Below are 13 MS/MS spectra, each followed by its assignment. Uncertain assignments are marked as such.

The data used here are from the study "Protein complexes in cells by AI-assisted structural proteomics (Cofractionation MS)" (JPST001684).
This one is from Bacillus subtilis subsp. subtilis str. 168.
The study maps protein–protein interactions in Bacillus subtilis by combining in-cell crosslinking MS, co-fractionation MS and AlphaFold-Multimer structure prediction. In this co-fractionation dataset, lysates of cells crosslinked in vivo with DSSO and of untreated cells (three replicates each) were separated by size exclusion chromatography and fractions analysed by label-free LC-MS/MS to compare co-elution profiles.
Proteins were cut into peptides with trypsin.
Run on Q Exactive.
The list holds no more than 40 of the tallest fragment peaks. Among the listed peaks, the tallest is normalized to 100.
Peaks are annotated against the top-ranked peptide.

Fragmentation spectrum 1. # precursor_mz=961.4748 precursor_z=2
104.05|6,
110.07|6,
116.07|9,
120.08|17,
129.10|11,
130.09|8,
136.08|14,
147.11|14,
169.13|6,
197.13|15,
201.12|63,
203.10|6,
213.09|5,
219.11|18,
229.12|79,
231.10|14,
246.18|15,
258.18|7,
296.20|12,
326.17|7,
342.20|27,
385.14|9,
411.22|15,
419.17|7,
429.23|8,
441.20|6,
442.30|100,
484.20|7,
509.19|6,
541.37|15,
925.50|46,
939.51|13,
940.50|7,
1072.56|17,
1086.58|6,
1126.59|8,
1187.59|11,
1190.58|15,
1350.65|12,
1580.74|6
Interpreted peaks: 147.11 = y1 +K; 939.51 = y9; 1086.58 = y10 +F; 1580.74 = y14; 229.12 = b2 +DL; 342.20 = b3 +L; 429.23 = b4 +S; 129.10 = y1-H2O; 130.09 = y1-NH3; 411.22 = b4-H2O; 201.12 = a2; 169.13 = internal-VP-CO; 197.13 = internal-VP; 296.20 = internal-VPV; 385.14 = internal-PGDD; 484.20 = internal-PGDDV; 120.08 = imm. F; 136.08 = imm. Y
Sequence: DLLSEYDFPGDDVPVIK (highly likely)
Elemental formula: C88H132N18O30
Theoretical neutral mass: 1920.9357 Da
Explained intensity: 49%
Protein match: Elongation factor Tu (tuf, A0A165ATL5)
Order not fixed by the main ion series: D1-L2, E5-D7, P9-I16

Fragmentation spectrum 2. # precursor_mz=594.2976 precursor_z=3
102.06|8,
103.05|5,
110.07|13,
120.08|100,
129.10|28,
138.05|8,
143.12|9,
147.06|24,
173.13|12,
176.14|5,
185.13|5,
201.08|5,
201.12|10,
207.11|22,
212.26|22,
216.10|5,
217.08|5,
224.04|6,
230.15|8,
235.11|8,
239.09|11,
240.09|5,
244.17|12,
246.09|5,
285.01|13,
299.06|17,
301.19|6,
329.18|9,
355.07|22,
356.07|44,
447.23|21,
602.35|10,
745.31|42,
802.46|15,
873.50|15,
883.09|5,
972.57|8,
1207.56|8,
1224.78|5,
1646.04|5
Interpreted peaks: 244.17 = y2 +PK; 602.35 = y5 +ETK; 802.46 = y7 +TV; 873.50 = y8 +A; 972.57 = y9 +V; 235.11 = b2 +FS; 129.10 = y1-H2O; 207.11 = a2; 102.06 = imm. E; 120.08 = imm. F
Sequence: FSEAC[+71.0371]AEVATVETKPK (highly likely)
Protein match: Translation initiation factor IF-3 (infC, P55872)

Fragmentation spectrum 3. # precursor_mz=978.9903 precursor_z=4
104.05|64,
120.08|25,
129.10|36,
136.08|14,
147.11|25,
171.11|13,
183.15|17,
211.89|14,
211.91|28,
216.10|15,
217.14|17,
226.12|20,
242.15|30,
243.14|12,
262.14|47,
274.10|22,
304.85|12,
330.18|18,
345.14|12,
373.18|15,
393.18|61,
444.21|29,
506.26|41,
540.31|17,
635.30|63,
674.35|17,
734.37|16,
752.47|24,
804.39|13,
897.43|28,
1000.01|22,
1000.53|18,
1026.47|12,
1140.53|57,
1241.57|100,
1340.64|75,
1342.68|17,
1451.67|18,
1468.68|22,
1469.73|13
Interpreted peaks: 147.11 = y1 +K; 262.14 = y2 +D; 393.18 = y3 +M; 506.26 = y4 +L; 635.30 = y5 +E; 734.37 = y6 +V; 897.43 = y7 +Y; 1026.47 = y8 +E; 1140.53 = y9 +N; 1241.57 = y10 +T; 1340.64 = y11 +V; 1468.68 = y12 +Q; 243.14 = b2 +NK; 330.18 = b3 +S; 540.31 = b5 +PL; 752.47 = b7 +LV; 129.10 = y1-H2O; 1451.67 = y12-NH3; 226.12 = b2-NH3; 171.11 = internal-GL; 216.10 = internal-TN; 242.15 = internal-LQ; 274.10 = internal-GDT; 345.14 = internal-TNE; 444.21 = internal-VTNE; 104.05 = imm. M; 120.08 = imm. F; 136.08 = imm. Y
Sequence: NKSPLLVGLGDTFNVVASDAMAMLQVTNEYVELMDK (highly likely)
Elemental formula: C171H278N42O56S3
Theoretical neutral mass: 3911.9359 Da
Explained intensity: 82%
Protein match: Glutamine--fructose-6-phosphate aminotransferase [isomerizing] (glmS, P0CI73)
Order not fixed by the main ion series: N1-K2, P4-L5, L6-V7, G8-L24

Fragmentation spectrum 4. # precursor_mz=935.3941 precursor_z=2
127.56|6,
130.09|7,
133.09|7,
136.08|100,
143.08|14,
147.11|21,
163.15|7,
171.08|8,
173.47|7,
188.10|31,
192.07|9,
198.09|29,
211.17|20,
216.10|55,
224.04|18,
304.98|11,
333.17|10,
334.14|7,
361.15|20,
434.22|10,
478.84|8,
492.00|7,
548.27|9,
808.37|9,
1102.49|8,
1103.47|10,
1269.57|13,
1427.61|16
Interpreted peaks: 147.11 = y1 +K; 333.17 = y3 +GE; 434.22 = y4 +T; 548.27 = y5 +N; 1102.49 = y9; 216.10 = b2 +NT; 130.09 = y1-NH3; 198.09 = b2-H2O; 361.15 = b3-H2O; 188.10 = a2; 136.08 = imm. Y
Sequence: NTYGTGC[+71.0371]FM[+15.9949]LM[+15.9949]NTGEK (highly likely)
Protein match: Glycerol kinase (glpK, P18157)

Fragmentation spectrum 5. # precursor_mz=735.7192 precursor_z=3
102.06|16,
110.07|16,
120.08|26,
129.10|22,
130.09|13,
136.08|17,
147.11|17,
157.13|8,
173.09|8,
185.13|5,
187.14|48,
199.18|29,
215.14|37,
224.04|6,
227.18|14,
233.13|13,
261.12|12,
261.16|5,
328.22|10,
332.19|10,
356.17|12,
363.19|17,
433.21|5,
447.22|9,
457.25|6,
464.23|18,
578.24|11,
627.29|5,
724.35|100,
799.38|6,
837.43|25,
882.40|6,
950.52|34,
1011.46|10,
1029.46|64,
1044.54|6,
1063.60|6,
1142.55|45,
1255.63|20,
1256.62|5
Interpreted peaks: 147.11 = y1 +K; 363.19 = y3 +TD; 464.23 = y4 +T; 627.29 = y5 +Y; 724.35 = y6 +P; 837.43 = y7 +L; 950.52 = y8 +I; 1063.60 = y9 +L; 356.17 = b3 +AFH; 1029.46 = b9; 1142.55 = b10 +L; 1255.63 = b11 +L; 129.10 = y1-H2O; 130.09 = y1-NH3; 173.09 = y3-H2O++; 882.40 = b8-H2O; 1011.46 = b9-H2O; 199.18 = internal-LL-CO; 227.18 = internal-LL; 233.13 = internal-PY-CO; 261.12 = internal-PY; 578.24 = internal-PYTTD; 102.06 = imm. E; 110.07 = imm. H; 120.08 = imm. F; 136.08 = imm. Y
Sequence: AFHVDQTTELLILPYTTDK (almost certain)
Elemental formula: C101H157N23O32
Theoretical neutral mass: 2204.1365 Da
Explained intensity: 77%
Protein match: Teichoic acid poly(glycerol phosphate) polymerase (tagF, P13485)
Order not fixed by the main ion series: A1-H3, V4-E9, T17-D18

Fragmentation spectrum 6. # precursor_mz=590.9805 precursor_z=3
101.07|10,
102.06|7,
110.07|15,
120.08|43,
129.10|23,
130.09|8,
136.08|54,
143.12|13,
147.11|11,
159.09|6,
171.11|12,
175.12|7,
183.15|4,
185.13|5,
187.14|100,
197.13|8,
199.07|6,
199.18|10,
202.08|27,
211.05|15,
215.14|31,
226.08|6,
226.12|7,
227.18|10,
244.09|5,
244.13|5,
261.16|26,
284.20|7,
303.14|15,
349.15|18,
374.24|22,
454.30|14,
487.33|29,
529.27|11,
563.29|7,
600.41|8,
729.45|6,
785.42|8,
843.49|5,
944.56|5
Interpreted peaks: 147.11 = y1 +K; 261.16 = y2 +N; 374.24 = y3 +L; 487.33 = y4 +L; 600.41 = y5 +I; 729.45 = y6 +E; 843.49 = y7 +N; 215.14 = b2 +TI; 563.29 = b5 +SNF; 129.10 = y1-H2O; 130.09 = y1-NH3; 244.13 = y2-NH3; 197.13 = b2-H2O; 187.14 = a2; 199.18 = internal-IL-CO; 202.08 = internal-SN; 226.08 = internal-NE-H2O; 227.18 = internal-IL; 244.09 = internal-NE; 349.15 = internal-SNF; 454.30 = internal-ILLN; 102.06 = imm. E; 120.08 = imm. F; 136.08 = imm. Y
Sequence: TISNFYTTNEILLNK (almost certain)
Elemental formula: C80H127N19O26
Theoretical neutral mass: 1769.9200 Da
Explained intensity: 77%
Protein match: Uncharacterized protein YydD (yydD, Q45598)
Order not fixed by the main ion series: T1-I2, S3-F5, Y6-T8

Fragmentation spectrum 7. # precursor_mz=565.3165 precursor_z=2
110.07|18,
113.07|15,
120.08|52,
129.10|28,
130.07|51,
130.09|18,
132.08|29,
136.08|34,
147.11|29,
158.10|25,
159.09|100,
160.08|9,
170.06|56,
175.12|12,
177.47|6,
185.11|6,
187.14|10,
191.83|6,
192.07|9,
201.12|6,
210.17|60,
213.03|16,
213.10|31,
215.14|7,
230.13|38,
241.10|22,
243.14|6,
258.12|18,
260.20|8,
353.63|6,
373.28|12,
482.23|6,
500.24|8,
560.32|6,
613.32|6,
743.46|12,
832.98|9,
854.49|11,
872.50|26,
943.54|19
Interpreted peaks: 147.11 = y1 +K; 260.20 = y2 +I; 373.28 = y3 +L; 743.46 = y7; 872.50 = y8 +E; 943.54 = y9 +A; 258.12 = b2 +WA; 129.10 = y1-H2O; 130.09 = y1-NH3; 854.49 = y8-H2O; 230.13 = a2; 159.09 = imm. W
Sequence: WAEGALELIK (almost certain)
Elemental formula: C53H84N12O15
Theoretical neutral mass: 1128.6179 Da
Explained intensity: 38%
Protein match: Uncharacterized protein YppE (yppE, P50833)
Order not fixed by the main ion series: G4-E7

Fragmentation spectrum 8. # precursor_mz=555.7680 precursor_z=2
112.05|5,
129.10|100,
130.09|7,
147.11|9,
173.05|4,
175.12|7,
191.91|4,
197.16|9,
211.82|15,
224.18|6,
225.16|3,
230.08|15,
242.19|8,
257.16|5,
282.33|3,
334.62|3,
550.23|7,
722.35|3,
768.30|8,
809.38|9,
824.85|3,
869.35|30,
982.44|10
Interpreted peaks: 147.11 = y1 +K; 550.23 = y4 +C[+71.0371]ND; 768.30 = y6 +SM; 869.35 = y7 +T; 982.44 = y8 +L; 242.19 = b2 +KL; 129.10 = y1-H2O; 130.09 = y1-NH3; 224.18 = b2-H2O; 225.16 = b2-NH3
Sequence: KLTSMC[+71.0371]NDK (highly likely)
Protein match: GTP cyclohydrolase 1 type 2 homolog (yqfO, P54472)

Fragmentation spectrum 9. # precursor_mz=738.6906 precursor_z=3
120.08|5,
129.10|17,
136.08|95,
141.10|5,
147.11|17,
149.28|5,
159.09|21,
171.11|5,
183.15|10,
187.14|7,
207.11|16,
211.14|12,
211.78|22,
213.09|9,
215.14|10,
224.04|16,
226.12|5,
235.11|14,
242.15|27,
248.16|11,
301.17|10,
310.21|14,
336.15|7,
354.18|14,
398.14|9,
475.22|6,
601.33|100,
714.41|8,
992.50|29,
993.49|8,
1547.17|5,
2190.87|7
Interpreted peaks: 147.11 = y1 +K; 248.16 = y2 +T; 601.33 = y5 +PQQ; 301.17 = y5++; 714.41 = y6 +L; 992.50 = y8 +DY; 235.11 = b2 +YA; 336.15 = b3 +T; 129.10 = y1-H2O; 207.11 = a2; 183.15 = internal-LP-CO; 187.14 = internal-TL-CO; 211.14 = internal-LP; 215.14 = internal-TL; 226.12 = internal-PQ; 354.18 = internal-PQQ; 136.08 = imm. Y; 159.09 = imm. W
Sequence: YATLMEWNNVDYLPQQTK (highly likely)
Elemental formula: C100H148N24O31S
Theoretical neutral mass: 2213.0463 Da
Explained intensity: 74%
Protein match: Probable hydrolase YhcX (yhcX, P54608)
Order not fixed by the main ion series: Y1-A2, L4-V10, D11-Y12, P14-Q16

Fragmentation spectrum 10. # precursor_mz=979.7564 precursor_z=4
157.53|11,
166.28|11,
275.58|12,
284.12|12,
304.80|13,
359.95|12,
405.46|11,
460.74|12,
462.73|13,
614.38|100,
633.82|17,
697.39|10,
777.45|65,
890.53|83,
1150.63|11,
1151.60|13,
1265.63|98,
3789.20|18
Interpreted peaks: 614.38 = y6; 777.45 = y7 +Y; 890.53 = y8 +I; 462.73 = b8++; 1150.63 = b10 +LI; 1265.63 = b11 +D; 284.12 = internal-PDA
Sequence: RHMQNGVTLIDPMNTYISPDAVIGSDTVIYPGTVIK (about even)

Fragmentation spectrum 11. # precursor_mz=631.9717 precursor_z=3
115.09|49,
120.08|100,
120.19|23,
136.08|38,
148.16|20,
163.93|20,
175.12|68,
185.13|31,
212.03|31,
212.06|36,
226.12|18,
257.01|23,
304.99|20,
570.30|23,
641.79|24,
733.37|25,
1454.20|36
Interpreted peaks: 175.12 = y1 +R; 570.30 = y4 +FTF; 733.37 = y5 +Y; 185.13 = b2 +IA; 120.08 = imm. F; 136.08 = imm. Y
Sequence: IAFETGEPQSTYFTFR (highly likely)
Elemental formula: C88H124N20O27
Theoretical neutral mass: 1892.8945 Da
Explained intensity: 49%
Protein match: L-cystine-binding protein TcyA (tcyA, P42199)
Order not fixed by the main ion series: I1-A2, F3-T11, F13-F15

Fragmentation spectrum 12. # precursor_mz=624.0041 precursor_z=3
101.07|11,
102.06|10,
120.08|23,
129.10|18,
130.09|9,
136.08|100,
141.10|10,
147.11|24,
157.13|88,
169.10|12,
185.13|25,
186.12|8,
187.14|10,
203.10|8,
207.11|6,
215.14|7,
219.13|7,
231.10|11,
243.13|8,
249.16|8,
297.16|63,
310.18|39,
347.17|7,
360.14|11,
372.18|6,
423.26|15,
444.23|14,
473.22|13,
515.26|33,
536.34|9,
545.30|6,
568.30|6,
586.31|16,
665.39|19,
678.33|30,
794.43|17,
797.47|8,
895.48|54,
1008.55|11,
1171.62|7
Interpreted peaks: 147.11 = y1 +K; 310.18 = y2 +Y; 423.26 = y3 +L; 536.34 = y4 +L; 665.39 = y5 +E; 794.43 = y6 +E; 895.48 = y7 +T; 1008.55 = y8 +I; 1171.62 = y9 +Y; 586.31 = y9++; 185.13 = b2 +AL; 129.10 = y1-H2O; 130.09 = y1-NH3; 157.13 = a2; 141.10 = internal-PA-CO; 169.10 = internal-PA; 187.14 = internal-IT-CO; 203.10 = internal-TE-CO; 215.14 = internal-IT; 231.10 = internal-TE; 243.13 = internal-EL; 297.16 = internal-PAQ; 347.17 = internal-AQF; 360.14 = internal-TEE; 372.18 = internal-EEL; 444.23 = internal-PAQF; 473.22 = internal-ITEE; 515.26 = internal-PAQFA; 678.33 = internal-PAQFAY; 101.07 = imm. Q; 102.06 = imm. E; 120.08 = imm. F; 136.08 = imm. Y
Sequence: ALPAQFAYITEELLYK (almost certain)
Elemental formula: C90H136N18O25
Theoretical neutral mass: 1868.9924 Da
Explained intensity: 94%
Protein match: Fructose-1,6-bisphosphatase class 3 (fbp, Q45597)
Order not fixed by the main ion series: A1-L2, P3-A7

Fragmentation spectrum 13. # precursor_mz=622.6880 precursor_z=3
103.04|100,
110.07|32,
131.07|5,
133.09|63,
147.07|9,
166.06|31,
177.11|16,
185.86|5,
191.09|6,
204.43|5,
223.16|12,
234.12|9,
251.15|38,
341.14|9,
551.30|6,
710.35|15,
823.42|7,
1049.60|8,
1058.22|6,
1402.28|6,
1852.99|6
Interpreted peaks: 710.35 = y5; 823.42 = y6 +I; 1049.60 = y8 +LL; 251.15 = b2 +IH; 223.16 = a2; 341.14 = internal-PDQ; 110.07 = imm. H
Sequence: IHPDQLLLLIDEYRK (highly likely)
Elemental formula: C86H140N22O24
Theoretical neutral mass: 1865.0411 Da
Explained intensity: 31%
Protein match: GTPase Era (era, P42182)
Order not fixed by the main ion series: I1-H2, P3-L7, D11-K15